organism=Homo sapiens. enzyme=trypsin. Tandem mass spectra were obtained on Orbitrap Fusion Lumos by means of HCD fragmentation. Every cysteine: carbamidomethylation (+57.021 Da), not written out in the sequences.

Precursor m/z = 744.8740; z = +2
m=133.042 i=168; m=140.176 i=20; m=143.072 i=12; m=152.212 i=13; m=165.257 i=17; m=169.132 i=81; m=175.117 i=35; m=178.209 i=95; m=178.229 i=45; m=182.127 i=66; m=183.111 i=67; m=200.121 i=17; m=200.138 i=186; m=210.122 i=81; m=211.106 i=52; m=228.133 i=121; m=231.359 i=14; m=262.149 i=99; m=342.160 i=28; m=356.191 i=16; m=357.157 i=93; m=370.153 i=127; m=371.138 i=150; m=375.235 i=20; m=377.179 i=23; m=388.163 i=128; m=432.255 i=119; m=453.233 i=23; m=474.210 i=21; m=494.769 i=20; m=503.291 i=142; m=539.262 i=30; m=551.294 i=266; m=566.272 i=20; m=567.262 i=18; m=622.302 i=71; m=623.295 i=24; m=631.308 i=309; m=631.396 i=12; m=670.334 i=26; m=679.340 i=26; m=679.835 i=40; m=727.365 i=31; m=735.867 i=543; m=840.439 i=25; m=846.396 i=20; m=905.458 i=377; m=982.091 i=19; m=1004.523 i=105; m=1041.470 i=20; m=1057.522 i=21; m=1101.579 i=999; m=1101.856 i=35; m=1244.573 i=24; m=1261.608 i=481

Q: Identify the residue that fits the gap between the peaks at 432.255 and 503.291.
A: It works out to 71.036, which fits alanine (A) (residue mass 71.037).

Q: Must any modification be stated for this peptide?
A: Yes, as follows: a diglycine remnant of ubiquitin on K7.

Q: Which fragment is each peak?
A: {"175.117": "y1 +R", "262.149": "y2 +S", "375.235": "y3 +I", "432.255": "y4 +G", "503.291": "y5 +A", "905.458": "y7 +CK(+114.04)", "453.233": "y7++", "1004.523": "y8 +V", "1101.579": "y9 +P", "551.294": "y9++", "1261.608": "y10 +C", "631.308": "y10++", "228.133": "b2 +QV", "388.163": "b3 +C", "1244.573": "y10-NH3", "622.302": "y10-H2O++", "210.122": "b2-H2O", "211.106": "b2-NH3", "370.153": "b3-H2O", "371.138": "b3-NH3", "566.272": "b5-H2O", "567.262": "b5-NH3", "200.138": "a2", "735.867": "precursor-H2O++", "357.157": "int(VCP)", "474.210": "int(CK(+114.04)A)", "670.334": "int(PVCK(+114.04)A)", "133.042": "immonium C(cam)"}

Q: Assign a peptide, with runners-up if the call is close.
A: QVCPVCK(+114.04)AGISR [99%]

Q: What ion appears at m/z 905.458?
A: Peak at m/z 905.458, assigned y7: the last 7 residues (CKAGISR), charge 1+.

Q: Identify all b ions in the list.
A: b2 and b3.

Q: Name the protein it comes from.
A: E3 ubiquitin-protein ligase RNF185 (RNF185, Q96GF1), residues 74 to 85.